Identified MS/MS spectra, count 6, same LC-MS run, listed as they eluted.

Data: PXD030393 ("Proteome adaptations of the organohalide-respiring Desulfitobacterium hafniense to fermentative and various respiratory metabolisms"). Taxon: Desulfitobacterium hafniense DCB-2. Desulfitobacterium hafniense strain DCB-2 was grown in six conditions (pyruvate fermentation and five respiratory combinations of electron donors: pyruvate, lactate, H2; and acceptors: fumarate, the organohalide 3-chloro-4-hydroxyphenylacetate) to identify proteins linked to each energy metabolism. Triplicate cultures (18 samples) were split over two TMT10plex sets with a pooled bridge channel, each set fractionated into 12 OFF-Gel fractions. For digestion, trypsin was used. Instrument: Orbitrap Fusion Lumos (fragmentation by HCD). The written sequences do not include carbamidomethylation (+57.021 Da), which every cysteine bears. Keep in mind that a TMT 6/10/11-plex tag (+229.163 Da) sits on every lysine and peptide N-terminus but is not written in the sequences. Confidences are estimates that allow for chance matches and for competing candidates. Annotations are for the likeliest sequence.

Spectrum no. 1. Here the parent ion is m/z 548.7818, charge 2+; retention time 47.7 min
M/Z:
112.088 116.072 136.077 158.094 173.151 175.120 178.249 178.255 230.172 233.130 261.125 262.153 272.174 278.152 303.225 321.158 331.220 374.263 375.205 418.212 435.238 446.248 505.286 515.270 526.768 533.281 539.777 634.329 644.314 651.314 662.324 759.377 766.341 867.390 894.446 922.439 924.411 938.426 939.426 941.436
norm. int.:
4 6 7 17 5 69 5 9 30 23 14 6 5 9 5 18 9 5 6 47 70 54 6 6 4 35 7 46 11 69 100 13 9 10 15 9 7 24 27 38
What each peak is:
m/z 175.120: y1 +R
m/z 435.238: y3 +PY
m/z 651.314: y5 +SE
m/z 766.341: y6 +D
m/z 331.220: b1 +T
m/z 446.248: b2 +D
m/z 533.281: b3 +S
m/z 662.324: b4 +E
m/z 759.377: b5 +P
m/z 922.439: b6 +Y
m/z 158.094: y1-NH3
m/z 321.158: y2-NH3
m/z 418.212: y3-NH3
m/z 515.270: b3-H2O
m/z 644.314: b4-H2O
m/z 303.225: a1
m/z 505.286: a3
m/z 634.329: a4
m/z 894.446: a6
m/z 539.777: precursor-H2O++
m/z 233.130: internal-PY-CO
m/z 261.125: internal-PY
m/z 112.088: imm R-NH3
m/z 136.077: imm Y
m/z 230.172: intact tag
Peptide call: TDSEPYR
Conf.: 0.99

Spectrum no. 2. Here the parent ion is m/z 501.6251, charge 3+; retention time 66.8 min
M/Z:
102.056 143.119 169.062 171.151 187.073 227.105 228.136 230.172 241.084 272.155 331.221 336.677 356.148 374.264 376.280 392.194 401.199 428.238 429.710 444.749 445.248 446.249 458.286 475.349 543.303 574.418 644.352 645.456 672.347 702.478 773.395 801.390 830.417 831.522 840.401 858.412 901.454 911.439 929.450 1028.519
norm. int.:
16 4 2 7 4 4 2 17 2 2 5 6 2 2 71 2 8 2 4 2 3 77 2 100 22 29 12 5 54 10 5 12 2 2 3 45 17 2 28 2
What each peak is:
m/z 376.280: y1 +K
m/z 475.349: y2 +V
m/z 574.418: y3 +V
m/z 645.456: y4 +A
m/z 702.478: y5 +G
m/z 831.522: y6 +E
m/z 331.221: b1 +T
m/z 446.249: b2 +D
m/z 543.303: b3 +P
m/z 672.347: b4 +E
m/z 801.390: b5 +E
m/z 858.412: b6 +G
m/z 929.450: b7 +A
m/z 1028.519: b8 +V
m/z 428.238: b2-H2O
m/z 840.401: b6-H2O
m/z 911.439: b7-H2O
m/z 644.352: a4
m/z 773.395: a5
m/z 830.417: a6
m/z 901.454: a7
m/z 169.062: internal-EG-H2O
m/z 187.073: internal-EG
m/z 227.105: internal-PE
m/z 228.136: internal-GAV
m/z 356.148: internal-PEE
m/z 102.056: imm E
m/z 230.172: intact tag
Peptide call: TDPEEGAVVK
Conf.: 0.99

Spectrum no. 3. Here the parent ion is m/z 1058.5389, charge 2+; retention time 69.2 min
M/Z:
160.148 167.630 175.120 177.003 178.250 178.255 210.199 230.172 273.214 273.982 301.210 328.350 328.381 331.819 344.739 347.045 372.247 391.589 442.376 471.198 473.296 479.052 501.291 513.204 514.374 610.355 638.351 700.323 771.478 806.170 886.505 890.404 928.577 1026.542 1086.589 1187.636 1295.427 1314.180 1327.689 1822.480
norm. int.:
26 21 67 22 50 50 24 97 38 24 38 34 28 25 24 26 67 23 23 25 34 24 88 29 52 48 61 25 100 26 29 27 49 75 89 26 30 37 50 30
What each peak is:
m/z 175.120: y1 +R
m/z 514.374: y4 +LLL
m/z 771.478: y6 +QE
m/z 886.505: y7 +D
m/z 1086.589: y9 +AE
m/z 1187.636: y10 +T
m/z 301.210: b1 +A
m/z 372.247: b2 +A
m/z 501.291: b3 +E
m/z 638.351: b4 +H
m/z 1327.689: y12-CH4SO
m/z 273.214: a1
m/z 473.296: a3
m/z 610.355: a4
m/z 1026.542: precursor-CH4SO++
m/z 230.172: intact tag
Peptide call: AAEHSGM[+15.9949]TAEDQELLLR
Conf.: 0.99

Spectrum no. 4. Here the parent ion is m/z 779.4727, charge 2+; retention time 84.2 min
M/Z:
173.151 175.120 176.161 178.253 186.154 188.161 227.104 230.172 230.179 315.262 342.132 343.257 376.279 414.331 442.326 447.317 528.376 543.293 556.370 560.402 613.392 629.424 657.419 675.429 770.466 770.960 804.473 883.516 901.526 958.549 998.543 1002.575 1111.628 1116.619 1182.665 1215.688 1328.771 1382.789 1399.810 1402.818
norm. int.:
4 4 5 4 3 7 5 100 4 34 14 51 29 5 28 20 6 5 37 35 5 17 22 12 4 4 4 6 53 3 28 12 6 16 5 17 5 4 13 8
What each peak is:
m/z 376.279: y1 +K
m/z 447.317: y2 +A
m/z 560.402: y3 +L
m/z 675.429: y4 +D
m/z 804.473: y5 +E
m/z 901.526: y6 +P
m/z 1002.575: y7 +T
m/z 1116.619: y8 +N
m/z 1215.688: y9 +V
m/z 343.257: b1 +I
m/z 442.326: b2 +V
m/z 556.370: b3 +N
m/z 657.419: b4 +T
m/z 883.516: b6 +PE
m/z 998.543: b7 +D
m/z 1111.628: b8 +L
m/z 1182.665: b9 +A
m/z 315.262: a1
m/z 414.331: a2
m/z 528.376: a3
m/z 629.424: a4
m/z 770.466: precursor-H2O++
m/z 770.960: precursor-NH3++
m/z 227.104: internal-PE
m/z 342.132: internal-PED
m/z 230.172: intact tag
Peptide call: IVNTPEDLAK
Conf.: 0.99

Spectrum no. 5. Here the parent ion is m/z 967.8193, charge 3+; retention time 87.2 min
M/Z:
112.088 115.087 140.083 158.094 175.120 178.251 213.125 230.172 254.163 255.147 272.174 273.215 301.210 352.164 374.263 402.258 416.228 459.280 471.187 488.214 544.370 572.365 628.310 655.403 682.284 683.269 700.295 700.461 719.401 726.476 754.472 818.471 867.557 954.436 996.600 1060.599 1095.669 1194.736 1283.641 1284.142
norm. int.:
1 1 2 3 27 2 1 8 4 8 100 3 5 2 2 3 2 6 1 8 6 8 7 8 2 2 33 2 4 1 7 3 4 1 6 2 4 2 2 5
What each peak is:
m/z 175.120: y1 +R
m/z 272.174: y2 +P
m/z 301.210: b1 +A
m/z 402.258: b2 +T
m/z 459.280: b3 +G
m/z 572.365: b4 +L
m/z 719.401: b5 +M[+15.9949]
m/z 818.471: b6 +V
m/z 1060.599: b8 +IE
m/z 158.094: y1-NH3
m/z 254.163: y2-H2O
m/z 255.147: y2-NH3
m/z 954.436: y8-NH3
m/z 655.403: b5-CH4SO
m/z 754.472: b6-CH4SO
m/z 867.557: b7-CH4SO
m/z 996.600: b8-CH4SO
m/z 1095.669: b9-CH4SO
m/z 1194.736: b10-CH4SO
m/z 273.215: a1
m/z 374.263: a2
m/z 544.370: a4
m/z 488.214: internal-DRES
m/z 700.295: internal-PDRESD
m/z 112.088: imm R-NH3
m/z 230.172: intact tag
Peptide call: ATGLM[+15.9949]VIEVVNSNANGDPDRESDPR
Conf.: 0.90

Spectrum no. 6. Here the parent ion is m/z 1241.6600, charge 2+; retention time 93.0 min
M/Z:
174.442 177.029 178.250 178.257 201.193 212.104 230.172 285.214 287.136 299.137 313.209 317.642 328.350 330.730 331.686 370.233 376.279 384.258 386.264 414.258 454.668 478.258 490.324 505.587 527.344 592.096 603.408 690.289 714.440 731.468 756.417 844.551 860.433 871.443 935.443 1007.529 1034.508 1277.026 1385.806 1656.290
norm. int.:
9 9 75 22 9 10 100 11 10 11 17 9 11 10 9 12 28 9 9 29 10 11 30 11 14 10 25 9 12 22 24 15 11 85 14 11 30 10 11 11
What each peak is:
m/z 376.279: y1 +K
m/z 490.324: y2 +N
m/z 603.408: y3 +L
m/z 731.468: y4 +Q
m/z 844.551: y5 +I
m/z 478.258: b2 +M[+15.9949]T
m/z 935.443: b6
m/z 714.440: y4-NH3
m/z 414.258: b2-CH4SO
m/z 527.344: b3-CH4SO
m/z 756.417: b5-CH4SO
m/z 871.443: b6-CH4SO
m/z 1034.508: b7-CH4SO
m/z 230.172: intact tag
Peptide call: M[+15.9949]TINDDYPNSEIIQLNK
Conf.: 0.90